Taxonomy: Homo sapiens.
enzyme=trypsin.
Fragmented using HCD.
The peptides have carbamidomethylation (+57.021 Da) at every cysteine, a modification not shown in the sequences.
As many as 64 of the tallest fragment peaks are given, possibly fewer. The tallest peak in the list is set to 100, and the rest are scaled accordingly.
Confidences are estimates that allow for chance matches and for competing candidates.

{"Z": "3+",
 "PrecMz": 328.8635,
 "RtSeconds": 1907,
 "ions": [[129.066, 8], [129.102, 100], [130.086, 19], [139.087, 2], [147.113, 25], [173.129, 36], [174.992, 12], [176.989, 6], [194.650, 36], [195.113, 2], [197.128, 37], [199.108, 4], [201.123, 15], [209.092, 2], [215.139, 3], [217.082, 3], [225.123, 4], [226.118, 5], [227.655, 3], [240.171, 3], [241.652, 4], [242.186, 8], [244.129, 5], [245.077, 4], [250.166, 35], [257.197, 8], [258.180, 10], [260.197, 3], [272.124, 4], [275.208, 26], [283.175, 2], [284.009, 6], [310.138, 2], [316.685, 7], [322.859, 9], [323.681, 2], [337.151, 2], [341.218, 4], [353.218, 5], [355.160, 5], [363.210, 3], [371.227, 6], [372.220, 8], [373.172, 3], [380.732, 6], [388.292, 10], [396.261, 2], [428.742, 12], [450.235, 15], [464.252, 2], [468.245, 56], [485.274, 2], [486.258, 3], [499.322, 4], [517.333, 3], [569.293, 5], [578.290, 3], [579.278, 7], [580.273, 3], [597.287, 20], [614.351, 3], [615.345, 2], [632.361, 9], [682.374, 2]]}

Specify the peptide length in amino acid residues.
Peptide length = 8 residues.

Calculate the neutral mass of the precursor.
983.569 Da. Working: subtract the proton mass 1.00728 from the m/z, then multiply by 3.

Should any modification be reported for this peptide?
Yes, specifically cyclisation to pyroglutamate on the N-terminus.

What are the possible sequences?
  [Gln->pyro-Glu]-QLKDEIKK (0.99)

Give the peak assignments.
| m/z | ion |
|---|---|
| 129.102 | y1-H2O+ |
| 130.086 | y1-NH3+ |
| 147.113 | y1+ |
| 194.650 | y3++ |
| 197.128 | a2+ |
| 217.082 | int DE-CO |
| 225.123 | b2+ |
| 242.186 | int LK |
| 244.129 | int KD |
| 245.077 | int DE |
| 250.166 | y4-H2O++ |
| 257.197 | y2-H2O+ |
| 258.180 | y2-NH3+ |
| 275.208 | y2+ |
| 316.685 | y5++ |
| 322.859 | prec-H2O+++ |
| 353.218 | b3+ |
| 355.160 | int KDE-H2O |
| 371.227 | int EIK |
| 372.220 | y6-NH3++ |
| 373.172 | int KDE |
| 380.732 | y6++ |
| 388.292 | y3+ |
| 450.235 | b4-H2O+ |
| 468.245 | b4+ |
| 486.258 | int LKDE |
| 499.322 | y4-H2O+ |
| 517.333 | y4+ |
| 569.293 | a5+ |
| 579.278 | b5-H2O+ |
| 597.287 | b5+ |
| 614.351 | y5-H2O+ |
| 632.361 | y5+ |

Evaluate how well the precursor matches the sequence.
m/z (calc) = 328.8623; error = +3.6 ppm.

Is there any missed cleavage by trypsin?
Yes, 2: after K3 and K7.

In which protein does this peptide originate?
Serine-rich coiled-coil domain-containing protein 2 (CCSER2, Q9H7U1), residues 726 to 733.